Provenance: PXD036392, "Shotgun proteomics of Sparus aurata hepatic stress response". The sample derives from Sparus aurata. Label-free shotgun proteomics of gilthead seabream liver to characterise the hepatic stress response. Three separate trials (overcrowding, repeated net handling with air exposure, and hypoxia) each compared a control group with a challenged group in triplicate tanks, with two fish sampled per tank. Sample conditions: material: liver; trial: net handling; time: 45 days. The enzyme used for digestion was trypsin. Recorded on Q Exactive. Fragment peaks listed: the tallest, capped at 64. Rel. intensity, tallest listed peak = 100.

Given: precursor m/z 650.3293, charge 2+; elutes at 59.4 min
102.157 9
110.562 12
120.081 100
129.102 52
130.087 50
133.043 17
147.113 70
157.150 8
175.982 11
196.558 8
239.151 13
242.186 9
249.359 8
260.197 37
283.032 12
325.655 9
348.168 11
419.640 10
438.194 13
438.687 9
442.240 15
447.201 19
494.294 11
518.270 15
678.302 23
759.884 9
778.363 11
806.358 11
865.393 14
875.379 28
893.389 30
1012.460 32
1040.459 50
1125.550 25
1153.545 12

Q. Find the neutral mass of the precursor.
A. It comes to 1298.644 Da, via (m/z − 1.00728) × 2.

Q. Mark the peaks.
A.
ion	m/z
y1+ +K	147.113
y2+ +L	260.197
y4+ +SF	494.294
b4+	518.270
b5+ +C(cam)	678.302
b6+ +Q	806.358
b7+ +S	893.389
b7++	447.201
b8+ +F	1040.459
b9+ +L	1153.545
y1-H2O+	129.102
y1-NH3+	130.087
y2-H2O+	242.186
b2-NH3+	239.151
b7-H2O+	875.379
b7-H2O++	438.194
b7-NH3++	438.687
a6+	778.363
a7+	865.393
a8+	1012.460
a9+	1125.550
imm. F	120.081
imm. C(cam)	133.043

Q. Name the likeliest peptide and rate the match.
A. VRDFC(cam)QSFLK (99%)

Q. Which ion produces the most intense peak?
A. The peak at m/z 120.081 is imm. F: the immonium ion of phenylalanine.

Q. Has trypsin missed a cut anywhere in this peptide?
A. The missed-cleavage count is 1, with no cut after R2.

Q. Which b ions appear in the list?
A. b4, b5, b6, b7, b8 and b9.

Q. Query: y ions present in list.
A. y1, y2 and y4.